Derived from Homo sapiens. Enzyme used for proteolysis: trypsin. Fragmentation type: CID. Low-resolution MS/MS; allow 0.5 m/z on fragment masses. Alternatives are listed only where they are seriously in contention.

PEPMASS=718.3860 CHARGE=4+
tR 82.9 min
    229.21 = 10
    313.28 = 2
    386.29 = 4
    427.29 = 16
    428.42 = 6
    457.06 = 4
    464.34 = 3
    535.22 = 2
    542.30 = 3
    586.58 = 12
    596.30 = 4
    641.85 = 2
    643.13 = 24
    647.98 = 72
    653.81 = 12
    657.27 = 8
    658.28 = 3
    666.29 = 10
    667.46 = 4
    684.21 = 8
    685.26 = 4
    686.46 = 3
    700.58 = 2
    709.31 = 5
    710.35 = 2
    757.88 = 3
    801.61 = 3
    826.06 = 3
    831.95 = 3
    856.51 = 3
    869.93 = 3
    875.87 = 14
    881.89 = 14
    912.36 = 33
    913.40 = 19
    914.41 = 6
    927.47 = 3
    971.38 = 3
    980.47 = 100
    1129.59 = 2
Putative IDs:
- [TMT6plex]-GVPIIFADELDDSK[TMT6plex]PPPSSSMPL, probability 90%
Modifications: a TMT 6/10/11-plex tag on the N-terminus and a TMT 6/10/11-plex tag on K14
Precursor mass error: -1.4 ppm
Intensity explained: 52%
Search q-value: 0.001
Protein match: Dystroglycan 1 (DAG1, Q14118)
Protein positions: 795-817
Precursor neutral mass: 2869.515 Da
Peak identities: 229.21 (y2+) | 912.36 (y9+) | 386.29 (b2+) | 596.30 (b4+) | 709.31 (b5+) | 856.51 (b6+) | 927.47 (b7+) | 586.58 (b9++) | 643.13 (b10++) | 700.58 (b11++) | 757.88 (b12++) | 801.61 (b13++) | 980.47 (b14++) | 710.35 (b5+ M+1) | 913.40 (y9+ M+1)